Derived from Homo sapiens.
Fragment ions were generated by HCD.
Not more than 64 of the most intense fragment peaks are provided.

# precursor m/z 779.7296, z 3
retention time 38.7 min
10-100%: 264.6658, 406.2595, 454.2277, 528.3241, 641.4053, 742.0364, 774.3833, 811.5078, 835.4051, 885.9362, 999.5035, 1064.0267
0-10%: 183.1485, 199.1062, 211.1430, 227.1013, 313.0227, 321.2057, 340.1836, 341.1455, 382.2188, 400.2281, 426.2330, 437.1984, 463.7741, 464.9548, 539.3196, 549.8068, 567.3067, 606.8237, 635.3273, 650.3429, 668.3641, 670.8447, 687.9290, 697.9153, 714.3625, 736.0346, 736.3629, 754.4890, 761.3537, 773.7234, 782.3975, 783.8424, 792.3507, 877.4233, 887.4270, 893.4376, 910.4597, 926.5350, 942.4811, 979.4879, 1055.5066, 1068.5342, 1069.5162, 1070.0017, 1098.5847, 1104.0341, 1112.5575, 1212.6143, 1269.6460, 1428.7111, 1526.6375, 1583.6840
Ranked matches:
#1 LPENLTNGASAGNGDDGLIPQRK, very strong
Modifications: none; Chemical formula: C97H161N31O36; Calculated monoisotopic mass: 2336.1721 Da; Mass error: -2.2 ppm; Bonds covered: 17 of 22; Measured neutral mass: 2336.167 Da; Order not fixed by the main ion series: G8-A9, G14-D15, P20-K23
Fragment annotation: y(4) = 528.3241; y(22)^3+ = 742.0364; y(18)^2+ = 885.9362; y(5) = 641.4053; y(7)^2+ = 406.2595; y(21)^2+ = 1064.0267; y(20)^2+ = 999.5035; y(7) = 811.5078; b(4) = 454.2277; y(17)^2+ = 835.4051; y(4)^2+ = 264.6658; y(8)^2+ = 463.7741; a(2) = 183.1485; internal PEN = 341.1455; precursor-H2O^3+ = 773.7234; y(19)^2+ = 942.4811; b(2) = 211.1430; b(10)-H2O = 979.4879; internal PE = 227.1013; b(9) = 910.4597; y(12) = 1269.6460; y(14)^2+ = 714.3625; y(12)^2+ = 635.3273; b(5) = 567.3067; y(22)^2+ = 1112.5575; y(8) = 926.5350; y(10) = 1098.5847; b(3) = 340.1836; b(11) = 1068.5342; y(18)-NH3^2+ = 877.4233; a(5) = 539.3196; b(17) = 1583.6840; internal PQR = 382.2188; y(10)^2+ = 549.8068; y(13)^2+ = 670.8447; a(4) = 426.2330; b(9)-NH3 = 893.4376; y(5)^2+ = 321.2057; b(6) = 668.3641; b(6)-H2O = 650.3429; y(21)-NH3^2+ = 1055.5066; b(4)-NH3 = 437.1984; y(11) = 1212.6143; y(6) = 754.4890; y(22)-NH3^2+ = 1104.0341; y(11)^2+ = 606.8237; b(7) = 782.3975; internal PE-CO = 199.1062